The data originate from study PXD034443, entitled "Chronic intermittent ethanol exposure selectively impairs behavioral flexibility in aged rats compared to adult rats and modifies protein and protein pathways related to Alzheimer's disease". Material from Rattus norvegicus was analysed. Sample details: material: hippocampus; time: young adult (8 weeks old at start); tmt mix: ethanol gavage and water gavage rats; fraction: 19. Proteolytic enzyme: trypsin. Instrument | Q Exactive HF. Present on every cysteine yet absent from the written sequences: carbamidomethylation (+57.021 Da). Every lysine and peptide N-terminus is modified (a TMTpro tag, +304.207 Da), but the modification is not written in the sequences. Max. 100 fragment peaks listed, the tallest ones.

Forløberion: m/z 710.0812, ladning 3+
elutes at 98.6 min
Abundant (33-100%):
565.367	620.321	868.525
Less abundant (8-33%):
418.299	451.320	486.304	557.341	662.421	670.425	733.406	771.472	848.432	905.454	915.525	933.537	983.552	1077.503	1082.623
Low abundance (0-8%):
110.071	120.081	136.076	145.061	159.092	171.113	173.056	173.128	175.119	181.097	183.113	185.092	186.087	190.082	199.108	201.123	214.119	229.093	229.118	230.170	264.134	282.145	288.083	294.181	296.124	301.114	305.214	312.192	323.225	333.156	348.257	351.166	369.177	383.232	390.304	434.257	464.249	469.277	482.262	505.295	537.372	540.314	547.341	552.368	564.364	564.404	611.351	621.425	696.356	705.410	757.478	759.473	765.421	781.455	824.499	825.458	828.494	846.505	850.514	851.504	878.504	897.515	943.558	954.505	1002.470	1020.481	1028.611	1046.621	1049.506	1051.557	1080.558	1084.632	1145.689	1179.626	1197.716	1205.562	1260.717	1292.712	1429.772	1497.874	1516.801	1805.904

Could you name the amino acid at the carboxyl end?
The residue is arginine (R).

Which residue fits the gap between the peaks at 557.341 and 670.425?
A residue mass of 113.084, that of leucine or isoleucine (L/I), matches the observed gap of 113.084.

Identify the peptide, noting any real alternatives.
* LFPPSSLVDPTLAPLTR	very high, 99%

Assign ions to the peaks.
868.525 = y8, 565.367 = b2, 983.552 = y9, 915.525 = b6-H2O, 418.299 = b1, 662.421 = b3, 933.537 = b6, 557.341 = y5, 486.304 = y4, 771.472 = y7, 670.425 = y6, 1082.623 = y10, 120.081 = immonium F, 828.494 = b5-H2O, 1046.621 = b7, 469.277 = y4-NH3, 846.505 = b5, 175.119 = y1, 850.514 = y8-H2O, 305.214 = cleaved tag, 199.108 = PT internal, 264.134 = PPS-H2O internal, 537.372 = a2, 171.113 = PT-CO internal, 390.304 = a1, 183.113 = SL-H2O internal, 1260.717 = b9, 185.092 = PS internal, 201.123 = SL internal, 759.473 = b4, 181.097 = PT-H2O internal, 173.128 = SL-CO internal, 312.192 = PTL internal, 294.181 = PTL-H2O internal, 282.145 = PPS internal, 851.504 = y8-NH3, 1028.611 = b7-H2O, 482.262 = PPSSL internal, 1145.689 = b8, 383.232 = PTLA internal, 540.314 = y5-NH3, 369.177 = PPSS internal